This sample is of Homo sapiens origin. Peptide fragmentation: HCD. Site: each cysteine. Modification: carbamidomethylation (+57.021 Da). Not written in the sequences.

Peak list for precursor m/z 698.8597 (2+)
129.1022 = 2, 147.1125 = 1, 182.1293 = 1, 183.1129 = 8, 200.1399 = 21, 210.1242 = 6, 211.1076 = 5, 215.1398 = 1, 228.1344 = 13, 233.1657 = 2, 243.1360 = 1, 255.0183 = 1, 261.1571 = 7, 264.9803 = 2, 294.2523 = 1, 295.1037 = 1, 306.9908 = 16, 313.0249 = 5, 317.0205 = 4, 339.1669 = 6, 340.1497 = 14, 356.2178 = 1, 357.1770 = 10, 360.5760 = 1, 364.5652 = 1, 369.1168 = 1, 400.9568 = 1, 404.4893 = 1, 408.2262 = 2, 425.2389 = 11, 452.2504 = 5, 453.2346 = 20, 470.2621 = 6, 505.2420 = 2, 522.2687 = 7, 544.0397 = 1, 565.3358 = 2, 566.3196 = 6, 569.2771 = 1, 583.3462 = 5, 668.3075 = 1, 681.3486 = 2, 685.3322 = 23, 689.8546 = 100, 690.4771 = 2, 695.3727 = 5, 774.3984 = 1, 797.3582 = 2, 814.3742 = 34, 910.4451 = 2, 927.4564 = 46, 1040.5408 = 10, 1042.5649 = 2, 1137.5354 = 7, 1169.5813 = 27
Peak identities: parent-H2O^2+ 689.8546, y7 927.4564, y6 814.3742, y9 1169.5813, y5 685.3322, a2 200.1399, b4-NH3 453.2346, b3-NH3 340.1497, b2 228.1344, b3 357.1770, y8 1040.5408, y4 522.2687, y2 261.1571, b2-H2O 210.1242, b5-NH3 566.3196, b3-H2O 339.1669, b4 470.2621, b2-NH3 211.1076, b4-H2O 452.2504, b5 583.3462, y3 408.2262, y1-H2O 129.1022, b5-H2O 565.3358, y4-NH3 505.2420, y5-NH3 668.3075, y1 147.1125, EI internal 243.1360, EI-CO internal 215.1398, EIL internal 356.2178
Possible sequences:
#1 QVEILEYNFNK 0.99
PTMs: none
Elemental formula: C64H97N15O20
Share of listed intensity explained: 82%
Species: Homo sapiens
Precursor neutral mass: 1395.705 Da